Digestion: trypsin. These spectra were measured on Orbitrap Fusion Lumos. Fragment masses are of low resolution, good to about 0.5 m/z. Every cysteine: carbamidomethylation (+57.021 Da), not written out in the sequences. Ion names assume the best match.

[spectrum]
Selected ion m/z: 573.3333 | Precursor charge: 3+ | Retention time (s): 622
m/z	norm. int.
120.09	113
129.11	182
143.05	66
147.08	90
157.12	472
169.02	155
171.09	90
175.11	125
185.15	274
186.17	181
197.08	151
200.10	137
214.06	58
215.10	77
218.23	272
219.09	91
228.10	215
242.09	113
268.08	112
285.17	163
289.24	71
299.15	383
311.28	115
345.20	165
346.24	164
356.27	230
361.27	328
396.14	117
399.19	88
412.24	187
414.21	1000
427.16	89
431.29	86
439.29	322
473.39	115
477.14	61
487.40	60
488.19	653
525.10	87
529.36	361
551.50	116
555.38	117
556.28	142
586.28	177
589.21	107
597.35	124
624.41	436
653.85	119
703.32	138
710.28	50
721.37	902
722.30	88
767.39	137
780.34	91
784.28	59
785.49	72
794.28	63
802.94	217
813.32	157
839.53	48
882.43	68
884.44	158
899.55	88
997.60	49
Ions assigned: y1 +K = 147.08, y2 +A = 218.23, y4 +PV = 414.21, y6 +PI = 624.41, y7 +P = 721.37, y7 2+ = 361.27, y11 2+ = 597.35, y12 2+ +L = 653.85, y13 2+ +I = 710.28, y14 2+ +N = 767.39, y15 2+ +A = 802.94, b2 +IA = 185.15, b3 +N = 299.15, b4 +I = 412.24, b8 = 882.43, b9 +D = 997.60, y1-H2O = 129.11, y2-H2O = 200.10, a2 = 157.12, y7 isotope = 722.30
Top candidate: IANILKDNDPPIPVAK
ID confidence: very strong
PTMs: none
Chemical formula: C78H132N20O23
Theoretical neutral mass: 1716.9774 Da
Mass error: +0.4 ppm
Measured neutral mass: 1716.978 Da